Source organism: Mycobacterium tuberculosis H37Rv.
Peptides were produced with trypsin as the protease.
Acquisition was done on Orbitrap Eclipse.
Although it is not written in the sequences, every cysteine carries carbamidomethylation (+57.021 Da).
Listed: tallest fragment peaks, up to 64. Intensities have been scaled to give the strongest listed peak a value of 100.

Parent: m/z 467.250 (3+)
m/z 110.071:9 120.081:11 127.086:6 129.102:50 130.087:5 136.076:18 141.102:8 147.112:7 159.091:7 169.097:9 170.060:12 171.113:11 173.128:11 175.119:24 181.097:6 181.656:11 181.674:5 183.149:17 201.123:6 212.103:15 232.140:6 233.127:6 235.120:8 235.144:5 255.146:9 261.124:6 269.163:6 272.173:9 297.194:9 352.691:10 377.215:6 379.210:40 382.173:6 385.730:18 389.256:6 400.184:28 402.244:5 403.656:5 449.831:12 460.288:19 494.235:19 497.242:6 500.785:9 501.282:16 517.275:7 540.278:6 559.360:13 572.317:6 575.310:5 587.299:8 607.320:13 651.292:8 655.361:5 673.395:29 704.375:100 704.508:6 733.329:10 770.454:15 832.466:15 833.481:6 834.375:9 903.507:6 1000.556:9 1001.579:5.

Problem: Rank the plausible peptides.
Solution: PTSNPAKPLDGFR
Reliability: near certain, 99%

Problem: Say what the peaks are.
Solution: 120.081 imm(F), 171.113 a2, 175.119 y1, 181.097 b2-18, 297.194 internal PAK, 352.691 y6^2, 379.210 y3, 382.173 b4-18, 400.184 b4, 494.235 y4, 497.242 b5, 500.785 y9^2, 607.320 y5, 704.375 y6, 832.466 y7, 903.507 y8, 1000.556 y9

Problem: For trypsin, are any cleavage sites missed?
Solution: No site was missed.

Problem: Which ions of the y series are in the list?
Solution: y1, y3, y4, y5, y6, y7, y8 and y9.